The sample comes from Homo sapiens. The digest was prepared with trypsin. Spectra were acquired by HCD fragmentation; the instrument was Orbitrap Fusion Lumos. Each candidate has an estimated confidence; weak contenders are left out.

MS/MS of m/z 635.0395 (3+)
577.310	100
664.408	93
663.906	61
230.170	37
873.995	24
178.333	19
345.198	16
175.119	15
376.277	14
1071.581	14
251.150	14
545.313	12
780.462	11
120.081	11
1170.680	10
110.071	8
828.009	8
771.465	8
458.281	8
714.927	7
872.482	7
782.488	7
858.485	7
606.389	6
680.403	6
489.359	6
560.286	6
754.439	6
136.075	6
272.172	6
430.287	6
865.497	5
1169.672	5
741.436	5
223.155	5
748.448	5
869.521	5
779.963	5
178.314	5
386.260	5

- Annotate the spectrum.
  y5 (577.310) | b8^2 isotope (664.408) | b8^2 (663.906) | whole tag (230.170) | b1 (345.198) | y1 (175.119) | b3 (545.313) | Imm-F (120.081) | b2 (458.281) | b7^2 (606.389) | y5-NH3 (560.286) | a2 (430.287) | b5 (741.436) | y12^2 (779.963)

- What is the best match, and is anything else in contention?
  #1 [+229.1629]-DISPVLK[+229.1629]DPASFR	0.99

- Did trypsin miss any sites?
  The sequence shows 1: after K7.

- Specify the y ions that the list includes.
  y1, y5 and y12.

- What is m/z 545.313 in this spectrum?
  The peak at m/z 545.313 comes from b3, that is, the first 3 residues (DIS), charge 1+.

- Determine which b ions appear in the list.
  b1, b2, b3, b5, b7 and b8.